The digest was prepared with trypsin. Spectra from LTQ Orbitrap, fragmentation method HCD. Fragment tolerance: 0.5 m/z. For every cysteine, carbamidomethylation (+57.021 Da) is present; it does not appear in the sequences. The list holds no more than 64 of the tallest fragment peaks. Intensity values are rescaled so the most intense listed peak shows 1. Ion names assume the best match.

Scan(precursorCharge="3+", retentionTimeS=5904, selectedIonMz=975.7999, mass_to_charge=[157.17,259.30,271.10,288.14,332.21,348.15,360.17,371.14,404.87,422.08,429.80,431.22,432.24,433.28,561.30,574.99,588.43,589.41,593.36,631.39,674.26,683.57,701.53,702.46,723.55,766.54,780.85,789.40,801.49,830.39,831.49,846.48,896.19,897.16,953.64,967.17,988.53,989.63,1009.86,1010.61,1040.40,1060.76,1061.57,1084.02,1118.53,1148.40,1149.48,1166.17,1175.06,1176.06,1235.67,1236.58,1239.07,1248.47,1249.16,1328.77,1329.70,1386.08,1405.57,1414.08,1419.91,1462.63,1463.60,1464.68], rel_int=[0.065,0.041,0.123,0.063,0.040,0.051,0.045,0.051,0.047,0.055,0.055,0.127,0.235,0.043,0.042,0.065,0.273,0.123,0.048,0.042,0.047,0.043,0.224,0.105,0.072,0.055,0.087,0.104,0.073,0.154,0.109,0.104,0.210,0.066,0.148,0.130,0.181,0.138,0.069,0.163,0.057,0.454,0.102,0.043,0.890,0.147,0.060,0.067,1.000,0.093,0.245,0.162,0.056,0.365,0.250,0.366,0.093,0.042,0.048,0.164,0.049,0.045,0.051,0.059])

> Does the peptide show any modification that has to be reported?
No reportable modification.

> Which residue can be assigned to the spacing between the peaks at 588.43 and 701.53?
The match is leucine or isoleucine (L/I): gap 113.10, residue mass 113.08.

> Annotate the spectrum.
1175.06 is y23++ | 1118.53 is y22++ | 1060.76 is y21++ | 1248.47 is y24++ | 588.43 is y6 | 1235.67 is y12 | 432.24 is y4 | 701.53 is y7 | 896.19 is y18++ | 988.53 is y10 | 1414.08 is y27++ | 1236.58 is y12 isotope | 830.39 is y8 | 953.64 is y19++ | 1148.40 is y11 | 989.63 is y10 isotope | 431.22 is b4 | 271.10 is b3 | 589.41 is y6 isotope | 702.46 is y7 isotope | 1009.86 is y20++ | 574.99 is y11++ | 1149.48 is y11 isotope | 1463.60 is b13 | 1405.57 is y14 | 674.26 is b6-NH3 | 1462.63 is y15 | 433.28 is y4 isotope | 561.30 is b5-NH3

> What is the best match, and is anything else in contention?
VGNCFLDTLDRGDGGISCSAEIGVGVTR
Probability correct: 99%

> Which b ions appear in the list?
b3, b4 and b13.

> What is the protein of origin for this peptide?
Fibrillin-2b isoform X2 (fbn2b, A0AC58IF03), residues 1536 to 1563 (shared; other genes: 1).